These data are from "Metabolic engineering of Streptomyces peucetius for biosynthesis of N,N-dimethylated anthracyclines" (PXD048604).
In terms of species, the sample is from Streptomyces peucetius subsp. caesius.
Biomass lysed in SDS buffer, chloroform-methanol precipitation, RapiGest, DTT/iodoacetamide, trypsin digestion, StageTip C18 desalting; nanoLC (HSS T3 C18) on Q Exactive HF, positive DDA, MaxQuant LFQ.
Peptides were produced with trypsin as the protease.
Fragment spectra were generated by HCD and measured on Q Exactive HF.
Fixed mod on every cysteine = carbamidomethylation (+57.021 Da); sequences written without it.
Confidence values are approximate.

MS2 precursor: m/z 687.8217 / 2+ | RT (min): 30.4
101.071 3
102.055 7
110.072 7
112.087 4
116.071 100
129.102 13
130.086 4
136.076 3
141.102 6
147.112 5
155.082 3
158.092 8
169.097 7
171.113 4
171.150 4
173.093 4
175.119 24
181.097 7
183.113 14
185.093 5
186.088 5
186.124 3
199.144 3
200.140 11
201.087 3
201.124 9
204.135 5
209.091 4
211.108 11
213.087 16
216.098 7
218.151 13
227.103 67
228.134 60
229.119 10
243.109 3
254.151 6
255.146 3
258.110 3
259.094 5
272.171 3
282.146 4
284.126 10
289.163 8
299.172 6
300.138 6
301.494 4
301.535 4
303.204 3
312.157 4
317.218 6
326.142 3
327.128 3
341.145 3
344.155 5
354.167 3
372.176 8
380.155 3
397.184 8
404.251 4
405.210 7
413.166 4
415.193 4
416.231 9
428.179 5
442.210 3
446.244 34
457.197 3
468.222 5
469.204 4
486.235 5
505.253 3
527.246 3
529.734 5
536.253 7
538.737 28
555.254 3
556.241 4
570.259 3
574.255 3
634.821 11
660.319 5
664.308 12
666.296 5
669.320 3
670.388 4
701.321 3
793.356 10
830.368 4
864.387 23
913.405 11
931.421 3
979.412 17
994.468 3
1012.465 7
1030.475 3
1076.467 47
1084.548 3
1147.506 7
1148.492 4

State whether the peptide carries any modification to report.
No modification to report.

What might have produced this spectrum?
LNAPDAEQMTER 99%

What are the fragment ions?
immonium Q 101.071, immonium E 102.055, immonium R-17 112.087, y1-17 158.092, y1 175.119, a2 200.140, b2-17 211.108, b2 228.134, b3-17 282.146, int. APD 284.126, b3 299.172, y6^2 397.184, y3 405.210, int. PDAE 413.166, y9-18^2 529.734, y4 536.253, y9^2 538.737, y10^2 574.255, y5 664.308, y6 793.356, y7 864.387, y8 979.412, y9 1076.467, y10 1147.506
Another precursor seems to contribute: AGNTAASQETVVEP (2+), giving y1 116.071, b3 243.109, b4 344.155, b5 415.193, b8 701.321, b9 830.368, b11 1030.475